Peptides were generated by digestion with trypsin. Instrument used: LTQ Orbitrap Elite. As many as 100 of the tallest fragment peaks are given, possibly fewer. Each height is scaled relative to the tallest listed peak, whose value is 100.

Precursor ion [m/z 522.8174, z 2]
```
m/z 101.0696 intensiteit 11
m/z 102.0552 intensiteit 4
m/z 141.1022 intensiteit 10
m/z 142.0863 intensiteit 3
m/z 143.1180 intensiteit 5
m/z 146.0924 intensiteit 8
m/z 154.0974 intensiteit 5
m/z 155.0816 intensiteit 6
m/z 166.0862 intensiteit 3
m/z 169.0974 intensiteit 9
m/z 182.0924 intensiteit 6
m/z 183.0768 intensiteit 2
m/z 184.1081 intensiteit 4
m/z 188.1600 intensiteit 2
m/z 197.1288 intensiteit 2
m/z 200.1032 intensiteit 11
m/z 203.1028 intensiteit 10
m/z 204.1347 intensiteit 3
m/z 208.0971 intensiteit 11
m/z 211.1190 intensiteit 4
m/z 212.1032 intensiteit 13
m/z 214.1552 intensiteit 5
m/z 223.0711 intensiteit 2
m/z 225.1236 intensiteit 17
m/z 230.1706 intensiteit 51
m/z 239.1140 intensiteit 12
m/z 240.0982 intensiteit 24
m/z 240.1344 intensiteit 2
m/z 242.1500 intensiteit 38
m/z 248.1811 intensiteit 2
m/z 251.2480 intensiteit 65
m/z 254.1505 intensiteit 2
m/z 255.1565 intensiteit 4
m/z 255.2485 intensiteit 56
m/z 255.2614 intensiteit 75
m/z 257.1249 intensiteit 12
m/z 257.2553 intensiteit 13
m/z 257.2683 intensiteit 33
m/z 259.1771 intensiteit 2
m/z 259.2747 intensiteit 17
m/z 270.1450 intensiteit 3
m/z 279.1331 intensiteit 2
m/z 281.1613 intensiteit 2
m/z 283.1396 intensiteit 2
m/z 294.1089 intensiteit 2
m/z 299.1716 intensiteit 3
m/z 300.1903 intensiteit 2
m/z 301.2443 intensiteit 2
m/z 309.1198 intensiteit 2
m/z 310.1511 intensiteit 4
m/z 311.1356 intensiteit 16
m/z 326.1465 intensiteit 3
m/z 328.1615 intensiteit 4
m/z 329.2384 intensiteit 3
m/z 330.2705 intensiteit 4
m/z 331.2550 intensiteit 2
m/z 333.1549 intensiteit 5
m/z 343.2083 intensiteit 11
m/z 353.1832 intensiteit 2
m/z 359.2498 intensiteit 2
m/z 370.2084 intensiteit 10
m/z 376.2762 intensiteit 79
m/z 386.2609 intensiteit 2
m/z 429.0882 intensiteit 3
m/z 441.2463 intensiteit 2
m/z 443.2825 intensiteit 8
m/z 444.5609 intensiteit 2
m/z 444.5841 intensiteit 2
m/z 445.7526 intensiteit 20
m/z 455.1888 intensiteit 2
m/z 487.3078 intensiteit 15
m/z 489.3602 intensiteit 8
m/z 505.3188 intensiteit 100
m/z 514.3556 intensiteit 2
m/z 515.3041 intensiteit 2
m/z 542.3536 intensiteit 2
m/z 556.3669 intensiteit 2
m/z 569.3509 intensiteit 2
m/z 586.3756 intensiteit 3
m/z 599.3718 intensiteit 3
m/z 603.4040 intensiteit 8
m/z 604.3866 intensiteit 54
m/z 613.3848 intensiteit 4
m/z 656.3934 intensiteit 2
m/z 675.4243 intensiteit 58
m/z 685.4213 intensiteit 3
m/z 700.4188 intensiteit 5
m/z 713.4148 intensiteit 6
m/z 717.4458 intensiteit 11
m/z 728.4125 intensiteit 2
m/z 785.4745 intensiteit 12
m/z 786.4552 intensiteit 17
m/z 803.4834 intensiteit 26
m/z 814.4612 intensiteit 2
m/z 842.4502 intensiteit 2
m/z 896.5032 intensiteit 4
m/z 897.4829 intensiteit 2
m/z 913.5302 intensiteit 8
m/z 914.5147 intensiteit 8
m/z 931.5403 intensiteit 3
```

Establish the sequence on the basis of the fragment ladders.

Precursor (2+) at m/z 522.8174: neutral mass 1043.620 Da.

y ladder, read from the C-terminal end, beginning with water plus a proton (19.018):
y1 376.2762: +357.2584 = K(+229.16)
y2 505.3188: +129.0426 = E
y3 604.3866: +99.0678 = V
y4 675.4243: +71.0377 = A
y5 803.4834: +128.0591 = Q
y6 931.5403: +128.0569 = Q
MH+ minus the last y ion: 113.09 = L/I

With a proton (1.007) as the starting point, the b ladder from the N-terminus reads:
b2 242.1500: +241.1427 = a gap that may be L/I + Q (this step gives no order)
b3 370.2084: +128.0584 = Q
b4 441.2463: +71.0379 = A
From the final b ion to the whole peptide (MH+ minus water): 585.37 = a gap, left open

It matches IQQAVEK[TMT6plex], which is 1043.618 Da by calculation. The masses do not tell L from I, so that choice is not read from the ladders.

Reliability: very high
Fragment assignments:
376.2762 → y1 +K[TMT6plex]
505.3188 → y2 +E
604.3866 → y3 +V
675.4243 → y4 +A
803.4834 → y5 +Q
931.5403 → y6 +Q
242.1500 → b2 +IQ
370.2084 → b3 +Q
441.2463 → b4 +A
359.2498 → y1-NH3
487.3078 → y2-H2O
586.3756 → y3-H2O
785.4745 → y5-H2O
786.4552 → y5-NH3
913.5302 → y6-H2O
914.5147 → y6-NH3
225.1236 → b2-NH3
353.1832 → b3-NH3
214.1552 → a2
200.1032 → int. QA
257.1249 → int. QQ
299.1716 → int. QAV
328.1615 → int. QQA
101.0696 → imm. Q
102.0552 → imm. E
230.1706 → cleaved tag